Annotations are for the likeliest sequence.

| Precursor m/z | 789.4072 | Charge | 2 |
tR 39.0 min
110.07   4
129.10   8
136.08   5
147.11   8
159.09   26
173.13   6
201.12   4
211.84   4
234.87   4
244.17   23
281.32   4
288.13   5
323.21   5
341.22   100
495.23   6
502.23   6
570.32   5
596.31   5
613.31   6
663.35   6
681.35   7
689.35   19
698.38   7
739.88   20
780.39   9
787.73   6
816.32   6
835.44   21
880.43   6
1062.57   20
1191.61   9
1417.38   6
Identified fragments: 147.11 is y1; 244.17 is y2; 341.22 is y3; 570.32 is y5; 698.38 is y6; 835.44 is y7; 1062.57 is y9; 1191.61 is y10; 596.31 is y10^2; 689.35 is y11^2; 739.88 is y12^2; 201.12 is b2; 880.43 is b7; 129.10 is y1-H2O; 323.21 is y3-H2O; 681.35 is y6-NH3; 173.13 is a2; 288.13 is TW internal; 110.07 is immonium H; 159.09 is immonium W
Peptide matches:
* VTWENLHQQTPPK, 99%
Modifications: none
Calculated monoisotopic mass: 1576.7998 Da
Precursor mass error: +0.0 ppm
Share of listed intensity explained: 82%
Cleavages seen: 10 of 12
Precursor neutral mass: 1576.800 Da

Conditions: This one is from Homo sapiens. Fragmented using HCD.